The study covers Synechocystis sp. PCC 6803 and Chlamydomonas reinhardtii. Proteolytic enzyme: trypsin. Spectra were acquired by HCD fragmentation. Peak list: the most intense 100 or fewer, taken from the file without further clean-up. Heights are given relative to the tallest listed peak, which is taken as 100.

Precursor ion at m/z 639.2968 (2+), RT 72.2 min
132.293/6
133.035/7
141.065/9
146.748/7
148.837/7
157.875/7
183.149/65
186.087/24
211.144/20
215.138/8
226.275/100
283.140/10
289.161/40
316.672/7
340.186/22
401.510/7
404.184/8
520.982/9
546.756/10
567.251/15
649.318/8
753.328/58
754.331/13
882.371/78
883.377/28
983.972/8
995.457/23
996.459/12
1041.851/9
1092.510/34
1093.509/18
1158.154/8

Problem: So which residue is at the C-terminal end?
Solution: R (arginine).

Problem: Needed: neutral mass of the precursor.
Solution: From (m/z − 1.00728) × 2 we get 1276.579 Da.

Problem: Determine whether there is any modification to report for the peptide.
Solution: No, none to report.

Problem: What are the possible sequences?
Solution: ANPIEWYDNR (99%)

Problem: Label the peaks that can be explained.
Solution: y2 at 289.16, y3 at 404.18, y4 at 567.25, y5 at 753.33, y6 at 882.37, y7 at 995.46, y8 at 1092.51, y8++ at 546.76, b2 at 186.09, b3 at 283.14, int(PI-CO) at 183.15, int(PI) at 211.14, int(PIE) at 340.19, y5 13C at 754.33, y6 13C at 883.38, y7 13C at 996.46, y8 13C at 1093.51

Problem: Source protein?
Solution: 38 kDa RNA-binding protein (RB38, Q6EMK7, Chlamydomonas reinhardtii), residues 238 to 247.

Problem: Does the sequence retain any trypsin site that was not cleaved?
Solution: There are none.

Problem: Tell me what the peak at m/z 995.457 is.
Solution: What appears at m/z 995.457 is y7, namely the last 7 residues (IEWYDNR), charge 1+.

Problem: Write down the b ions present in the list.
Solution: b2 and b3.